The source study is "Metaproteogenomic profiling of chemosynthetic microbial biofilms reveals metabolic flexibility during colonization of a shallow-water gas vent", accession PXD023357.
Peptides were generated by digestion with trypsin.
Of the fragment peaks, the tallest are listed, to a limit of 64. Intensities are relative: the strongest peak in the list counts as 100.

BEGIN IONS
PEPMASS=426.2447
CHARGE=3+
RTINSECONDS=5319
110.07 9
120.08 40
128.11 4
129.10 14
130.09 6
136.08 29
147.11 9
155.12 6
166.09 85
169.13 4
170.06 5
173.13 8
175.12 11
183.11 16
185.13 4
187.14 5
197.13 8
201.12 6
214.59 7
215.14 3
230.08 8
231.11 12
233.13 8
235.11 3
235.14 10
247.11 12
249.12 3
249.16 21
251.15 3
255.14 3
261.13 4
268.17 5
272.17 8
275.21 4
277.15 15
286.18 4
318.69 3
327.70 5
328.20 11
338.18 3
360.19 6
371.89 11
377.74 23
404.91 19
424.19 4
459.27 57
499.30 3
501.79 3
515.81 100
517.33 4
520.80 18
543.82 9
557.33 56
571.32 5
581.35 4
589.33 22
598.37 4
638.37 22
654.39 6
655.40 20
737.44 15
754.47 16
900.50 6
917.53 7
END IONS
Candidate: VM(ox)LYVGGLRPR - almost certain, 99%
PTMs: oxidation on M2
Monoisotopic mass: 1275.7122 Da
Error: +0.1 ppm
Intensity explained: 60%
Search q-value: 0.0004
Observed mass: 1275.712 Da
Stretches of unproven order: G6-R9
Assignments: 515.81 -> y9²⁺ | 459.27 -> y8²⁺ | 557.33 -> y10-CH4SO²⁺ | 136.08 -> immonium Y | 377.74 -> y7²⁺ | 589.33 -> y10²⁺ | 638.37 -> y6-NH3 | 249.16 -> int(LY-CO) | 655.40 -> y6 | 404.91 -> precursor-CH4SO³⁺ | 183.11 -> b2-CH4SO | 754.47 -> y7 | 737.44 -> y7-NH3 | 277.15 -> int(LY) | 247.11 -> b2 | 328.20 -> y6²⁺ | 175.12 -> y1 | 272.17 -> y2 | 233.13 -> int(M(ox)L-CO) | 917.53 -> y8 | 360.19 -> b3 | 900.50 -> y8-NH3 | 581.35 -> y5-NH3 | 261.13 -> int(M(ox)L) | 424.19 -> int(M(ox)LY) | 255.14 -> y2-NH3